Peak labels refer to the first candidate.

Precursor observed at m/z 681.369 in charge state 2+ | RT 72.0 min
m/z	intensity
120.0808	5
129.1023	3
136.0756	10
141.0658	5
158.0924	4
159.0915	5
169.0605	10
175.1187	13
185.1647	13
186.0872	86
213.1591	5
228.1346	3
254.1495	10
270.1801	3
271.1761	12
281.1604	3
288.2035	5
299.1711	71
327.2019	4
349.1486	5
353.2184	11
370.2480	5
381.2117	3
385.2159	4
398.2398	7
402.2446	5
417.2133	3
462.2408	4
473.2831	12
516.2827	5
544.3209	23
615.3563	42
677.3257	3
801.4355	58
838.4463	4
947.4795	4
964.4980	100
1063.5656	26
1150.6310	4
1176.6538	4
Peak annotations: imm Y = 136.0756, a2 = 158.0924, imm W = 159.0915, b2-17 = 169.0605, y1 = 175.1187, int(LV-28) = 185.1647, b2 = 186.0872, int(LV) = 213.1591, int(NL) = 228.1346, a3 = 271.1761, b3-18 = 281.1604, y2 = 288.2035, b3 = 299.1711, int(NLV) = 327.2019, a4 = 370.2480, b4-17 = 381.2117, y3-17 = 385.2159, b4 = 398.2398, y3 = 402.2446, y4 = 473.2831, y5 = 544.3209, y6 = 615.3563, y7 = 801.4355, y8-17 = 947.4795, y8 = 964.4980, y9 = 1063.5656, y10 = 1176.6538
Top candidate: ANLVYWAAANLR (secure, 99%)
Backbone bonds with an ion: 10 of 11
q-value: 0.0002
Precursor neutral mass: 1360.723 Da

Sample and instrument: The sample originates from Mycobacterium tuberculosis TBR27. Membrane fractions pelleted, SDS-PAGE short run, in-gel trypsin digestion; nanoLC on C18 column, 150 min gradient, Q Exactive DDA, HCD. Conditions of this sample: material: inner membrane domain fraction; medium: Middlebrook 7H9 with OADC. Proteins were subjected to digestion with trypsin. Mass spectrometer: Q Exactive.